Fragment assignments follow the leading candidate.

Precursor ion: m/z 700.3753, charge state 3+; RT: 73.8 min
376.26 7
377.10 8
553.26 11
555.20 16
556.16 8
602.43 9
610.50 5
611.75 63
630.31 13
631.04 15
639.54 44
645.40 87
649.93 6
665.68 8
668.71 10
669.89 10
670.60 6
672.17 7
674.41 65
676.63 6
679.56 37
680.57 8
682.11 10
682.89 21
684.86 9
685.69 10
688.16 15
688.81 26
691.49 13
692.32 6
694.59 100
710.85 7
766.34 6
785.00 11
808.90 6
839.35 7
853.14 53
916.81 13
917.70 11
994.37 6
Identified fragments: 679.56 -> y5 | 853.14 -> b14(2+) | 694.59 -> prec-18(3+) | 680.57 -> y5 13C
Rank 1: [TMT6plex]-LVIPGGIDTSTHFHQTF - high
Elemental formula: C94[13C]4H148N23[15N]O27 | Precursor mass error: -0.5 ppm | Bond coverage: 2 of 16 | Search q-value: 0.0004 | Source protein: Dihydropyrimidinase-related protein 5 (Dpysl5, Q9EQF6) | Location: 57-73 | Protein's organism: Mus musculus | Observed mass: 2098.104 Da | Termini: one end was not made by the enzyme

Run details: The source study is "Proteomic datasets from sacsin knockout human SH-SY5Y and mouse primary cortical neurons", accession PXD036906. The biological source of the sample is Mus musculus. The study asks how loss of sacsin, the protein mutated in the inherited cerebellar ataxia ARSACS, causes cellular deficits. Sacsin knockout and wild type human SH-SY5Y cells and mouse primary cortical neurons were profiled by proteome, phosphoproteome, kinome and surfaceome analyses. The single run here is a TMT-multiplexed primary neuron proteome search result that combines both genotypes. Peptides were produced with trypsin as the protease. Method used for fragmentation: CID. Fragment masses are of low resolution, good to about 0.5 m/z.